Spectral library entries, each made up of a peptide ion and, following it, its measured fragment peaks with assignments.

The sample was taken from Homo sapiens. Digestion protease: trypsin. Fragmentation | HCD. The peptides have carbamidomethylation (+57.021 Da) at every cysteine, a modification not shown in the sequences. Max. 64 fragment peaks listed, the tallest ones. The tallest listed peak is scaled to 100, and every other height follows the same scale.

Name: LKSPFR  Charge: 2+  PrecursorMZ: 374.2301
120.081 2 F immonium
129.103 76
157.098 2
175.119 10 y(1)
197.166 2
225.160 2 b(2)-17
242.187 11 b(2)
244.129 2
285.010 1
286.012 2
287.007 8
289.006 2
309.176 2 y(5)-17^2
311.208 2 b(3)-18
317.688 5 y(5)^2
329.217 4 b(3)
330.713 5
356.072 2
357.068 6
358.069 9
359.066 5
365.223 8 p-18^2
419.242 23 y(3)
472.222 1
476.262 2
488.263 5 y(4)-18
489.249 5 y(4)-17
506.274 100 y(4)
519.296 1
563.368 5
634.368 11 y(5)
683.432 1
Confidence in the match: 95%